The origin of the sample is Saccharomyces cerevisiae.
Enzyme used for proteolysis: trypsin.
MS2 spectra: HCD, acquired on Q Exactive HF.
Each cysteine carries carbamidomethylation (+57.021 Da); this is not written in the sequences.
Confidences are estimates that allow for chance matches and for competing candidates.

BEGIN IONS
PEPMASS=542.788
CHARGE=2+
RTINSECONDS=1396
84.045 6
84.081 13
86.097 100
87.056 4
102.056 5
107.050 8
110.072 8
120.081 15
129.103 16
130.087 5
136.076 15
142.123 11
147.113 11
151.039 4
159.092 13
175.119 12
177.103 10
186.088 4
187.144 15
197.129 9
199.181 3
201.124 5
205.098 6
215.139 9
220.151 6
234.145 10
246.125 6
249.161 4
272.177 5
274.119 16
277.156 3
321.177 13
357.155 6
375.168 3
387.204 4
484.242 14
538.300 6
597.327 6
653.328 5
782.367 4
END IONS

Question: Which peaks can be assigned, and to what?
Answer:
y1	147.113
y2	234.145
y3	321.177
y4	484.242
y5	597.327
b2	215.139
y1-H2O	129.103
y1-NH3	130.087
b2-H2O	197.129
a2	187.144
int. SW-CO	246.125
int. IY-CO	249.161
int. SW	274.119
int. IY	277.156
int. TSW-H2O	357.155
int. TSW	375.168
int. SWI	387.204
Imm-K-NH3	84.081
Imm-L/I	86.097
Imm-Y	136.076
Imm-W	159.092

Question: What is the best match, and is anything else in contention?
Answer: ITSWIYSSK
Conf.: almost certain

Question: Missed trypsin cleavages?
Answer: Count: 0.